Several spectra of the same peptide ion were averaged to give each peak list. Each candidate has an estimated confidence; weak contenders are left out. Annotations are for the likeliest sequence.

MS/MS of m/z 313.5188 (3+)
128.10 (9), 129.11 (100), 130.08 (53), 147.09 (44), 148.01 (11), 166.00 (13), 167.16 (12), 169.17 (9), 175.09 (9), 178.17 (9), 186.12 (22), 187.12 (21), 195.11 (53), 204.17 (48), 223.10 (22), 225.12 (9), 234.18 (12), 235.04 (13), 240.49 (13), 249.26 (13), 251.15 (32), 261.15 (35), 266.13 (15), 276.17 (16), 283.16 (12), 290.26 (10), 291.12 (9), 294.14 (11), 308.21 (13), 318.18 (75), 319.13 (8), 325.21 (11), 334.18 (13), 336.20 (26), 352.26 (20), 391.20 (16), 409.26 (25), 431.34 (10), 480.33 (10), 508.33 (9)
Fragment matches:
147.09: y1
204.17: y2
261.15: y3
318.18: y4
431.34: y5
294.14: y7^2
352.26: b3
409.26: b4
508.33: b5
129.11: y1-18
186.12: y2-18
334.18: b3-18
391.20: b4-18
Likeliest peptide: TLHGVLGGGK
Confidence: 0.99
Mods: none
Calculated mass: 937.5345 Da
Matched intensity: 49%
Residues the ladder does not order: T1-H3

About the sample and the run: The sample analysed here came from Zea mays. Spectra were acquired by HCD fragmentation. The fragment scans are low resolution (about ±0.5 m/z).